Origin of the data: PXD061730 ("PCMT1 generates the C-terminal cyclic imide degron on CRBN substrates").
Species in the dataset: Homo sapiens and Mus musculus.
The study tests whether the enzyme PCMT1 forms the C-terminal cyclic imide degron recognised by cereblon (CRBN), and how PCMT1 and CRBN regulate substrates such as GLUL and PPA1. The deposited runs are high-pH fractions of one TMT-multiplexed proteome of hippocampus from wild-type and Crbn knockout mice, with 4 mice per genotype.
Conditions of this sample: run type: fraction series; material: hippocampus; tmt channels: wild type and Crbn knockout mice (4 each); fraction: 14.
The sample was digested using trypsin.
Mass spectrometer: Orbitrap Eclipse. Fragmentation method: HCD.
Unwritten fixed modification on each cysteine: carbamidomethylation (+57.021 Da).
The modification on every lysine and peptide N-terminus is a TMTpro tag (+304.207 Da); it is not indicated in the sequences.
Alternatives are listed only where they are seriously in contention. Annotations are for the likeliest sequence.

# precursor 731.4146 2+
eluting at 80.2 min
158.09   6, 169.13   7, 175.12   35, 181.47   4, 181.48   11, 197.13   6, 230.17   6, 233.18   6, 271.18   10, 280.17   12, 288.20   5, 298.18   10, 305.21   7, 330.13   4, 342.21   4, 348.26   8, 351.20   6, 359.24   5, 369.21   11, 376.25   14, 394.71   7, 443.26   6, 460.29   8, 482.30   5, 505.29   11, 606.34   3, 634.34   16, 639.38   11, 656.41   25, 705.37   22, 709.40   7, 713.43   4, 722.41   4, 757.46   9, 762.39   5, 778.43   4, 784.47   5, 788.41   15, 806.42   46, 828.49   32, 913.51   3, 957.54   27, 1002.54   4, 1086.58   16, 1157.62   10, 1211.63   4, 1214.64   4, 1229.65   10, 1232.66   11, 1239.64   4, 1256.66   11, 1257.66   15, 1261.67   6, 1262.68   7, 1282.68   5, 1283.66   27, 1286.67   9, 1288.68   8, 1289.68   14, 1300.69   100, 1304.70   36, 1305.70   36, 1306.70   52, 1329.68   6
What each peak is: y1 175.12, y2 288.20, y3 359.24, y4 460.29, y6 656.41, y7 757.46, y8 828.49, y9 957.54, y10 1086.58, b1 376.25, b2 505.29, b3 634.34, b4 705.37, b5 806.42, b7 1002.54, y1-NH3 158.09, y2-NH3 271.18, y3-NH3 342.21, y4-NH3 443.26, y6-NH3 639.38, b5-H2O 788.41, a1 348.26, a3 606.34, a5 778.43, precursor-H2O^2+ 722.41, int(PV-CO) 169.13, int(PV) 197.13, int(TPV-H2O) 280.17, int(TPV) 298.18, int(EEA) 330.13, int(ATPV) 369.21, int(PVTAL) 482.30, tag ion 305.21
Ranked matches:
1. AEEATPVTALR	confident, 99%
Theoretical neutral mass: 1460.8159 Da; Explained intensity: 48%; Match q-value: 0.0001; Residues whose order the peaks leave open: P6-V7